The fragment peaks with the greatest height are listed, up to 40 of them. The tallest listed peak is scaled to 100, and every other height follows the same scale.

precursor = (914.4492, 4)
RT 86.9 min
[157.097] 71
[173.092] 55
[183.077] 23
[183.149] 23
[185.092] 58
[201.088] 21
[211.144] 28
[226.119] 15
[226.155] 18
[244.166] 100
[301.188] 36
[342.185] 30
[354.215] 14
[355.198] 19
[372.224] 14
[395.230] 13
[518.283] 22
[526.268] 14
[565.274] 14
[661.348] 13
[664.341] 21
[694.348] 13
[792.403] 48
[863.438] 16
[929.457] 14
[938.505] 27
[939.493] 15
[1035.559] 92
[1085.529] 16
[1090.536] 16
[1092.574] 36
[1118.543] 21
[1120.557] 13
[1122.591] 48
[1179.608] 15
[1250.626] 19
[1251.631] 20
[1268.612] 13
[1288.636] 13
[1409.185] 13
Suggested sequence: EAPSPLMIHSPQMSQFQSLTH[Carbamidomethyl]QSPPQQNVQPK
Confidence: 0.15
Alternative assignments: EAPSPLMIH[Carbamidomethyl]SPQMSQFQSLTHQSPPQQNVQPK, 0.05; EAPSPLMIHSPQM[Carbamidomethyl]SQFQSLTHQSPPQQNVQPK, 0.05; another sequence or form, 0.75
Measured neutral mass: 3653.768 Da
Explained peaks (best match):
157.097	PS-CO internal
173.092	a2
183.077	b2-H2O
183.149	PL-CO internal
185.092	PS internal
201.088	b2
211.144	PL internal
226.119	PQ internal
226.155	y2-H2O
244.166	y2
342.185	PLM internal
354.215	y3-H2O
355.198	y3-NH3
372.224	y3
395.230	PSPL internal
518.283	y9²⁺
526.268	PSPLM internal
565.274	PPQQN internal
664.341	PPQQNV internal
938.505	y8
1035.559	y9
1122.591	y10
1288.636	b12

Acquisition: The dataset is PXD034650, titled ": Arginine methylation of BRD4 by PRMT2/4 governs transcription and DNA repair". The biological source of the sample is Homo sapiens. Recorded for this sample: strain: HEK293T; material: Myc-BRD4 immunoprecipitate gel band; genotype: overexpression of Myc-BRD4. The proteins were cleaved with trypsin. Note that the data were acquired on Orbitrap Fusion Lumos with HCD fragmentation.